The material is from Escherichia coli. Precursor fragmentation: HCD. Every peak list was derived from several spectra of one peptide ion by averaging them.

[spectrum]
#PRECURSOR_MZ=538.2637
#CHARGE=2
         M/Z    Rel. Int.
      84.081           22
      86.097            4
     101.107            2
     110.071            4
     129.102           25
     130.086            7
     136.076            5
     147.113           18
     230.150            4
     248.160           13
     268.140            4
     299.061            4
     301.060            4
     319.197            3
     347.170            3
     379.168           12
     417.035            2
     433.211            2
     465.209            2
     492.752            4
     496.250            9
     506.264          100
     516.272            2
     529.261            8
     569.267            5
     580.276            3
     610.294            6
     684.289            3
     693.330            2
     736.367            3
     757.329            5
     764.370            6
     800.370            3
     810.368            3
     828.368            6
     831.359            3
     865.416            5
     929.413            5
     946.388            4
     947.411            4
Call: Q(pyro)RLDNM(ox)ATK (prob. 99%)
Formula: C43H74N14O16S
Protein match: Major outer membrane lipoprotein Lpp (lpp, P69776)
Annotation: 506.264 -> p-CH4SO++, 129.102 -> y1-H2O+, 84.081 -> K-NH3 immonium, 147.113 -> y1+, 248.160 -> y2+, 379.168 -> b6++, 496.250 -> b4+, 529.261 -> p-H2O++, 130.086 -> y1-NH3+, 828.368 -> b7+, 764.370 -> b7-CH4SO+, 610.294 -> b5+, 757.329 -> b6+, 929.413 -> b8+, 865.416 -> b8-CH4SO+, 268.140 -> b2+, 86.097 -> L/I immonium, 230.150 -> y2-H2O+, 800.370 -> a7+, 580.276 -> y5+, 319.197 -> y3+, 693.330 -> b6-CH4SO+, 465.209 -> b8++, 516.272 -> y5-CH4SO+, 101.107 -> K immonium